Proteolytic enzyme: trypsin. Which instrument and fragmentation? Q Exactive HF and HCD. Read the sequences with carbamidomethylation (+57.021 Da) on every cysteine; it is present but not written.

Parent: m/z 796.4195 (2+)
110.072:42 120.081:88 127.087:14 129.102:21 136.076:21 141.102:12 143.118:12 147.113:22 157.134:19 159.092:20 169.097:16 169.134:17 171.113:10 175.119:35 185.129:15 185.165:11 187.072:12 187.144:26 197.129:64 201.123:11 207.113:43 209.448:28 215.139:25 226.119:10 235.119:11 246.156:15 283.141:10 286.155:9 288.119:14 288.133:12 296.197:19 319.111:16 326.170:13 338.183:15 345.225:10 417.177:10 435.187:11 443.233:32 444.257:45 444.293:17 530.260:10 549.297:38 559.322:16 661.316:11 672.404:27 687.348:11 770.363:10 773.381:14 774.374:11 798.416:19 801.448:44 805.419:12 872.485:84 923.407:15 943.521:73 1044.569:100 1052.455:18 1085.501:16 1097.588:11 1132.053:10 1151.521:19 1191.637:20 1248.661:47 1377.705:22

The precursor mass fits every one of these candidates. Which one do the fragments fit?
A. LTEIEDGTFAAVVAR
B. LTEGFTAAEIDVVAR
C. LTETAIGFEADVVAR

B, sequence LTEGFTAAEIDVVAR. Count the b and y ions that match: 7 for A, 14 for B and 8 for C.

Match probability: 99%
Peaks accounted for:
m/z 120.081: immonium F
m/z 143.118: internal-VA-28
m/z 171.113: internal-VA
m/z 175.119: y(1)
m/z 187.072: internal-EG
m/z 187.144: a(2)
m/z 197.129: b(2)-18
m/z 215.139: b(2)
m/z 246.156: y(2)
m/z 288.119: internal-TEG
m/z 326.170: b(3)-18
m/z 345.225: y(3)
m/z 435.187: internal-TEGF
m/z 444.293: y(4)
m/z 530.260: b(5)-18
m/z 559.322: y(5)
m/z 672.404: y(6)
m/z 773.381: b(8)-18
m/z 801.448: y(7)
m/z 872.485: y(8)
m/z 943.521: y(9)
m/z 1044.569: y(10)
m/z 1191.637: y(11)
m/z 1248.661: y(12)
m/z 1377.705: y(13)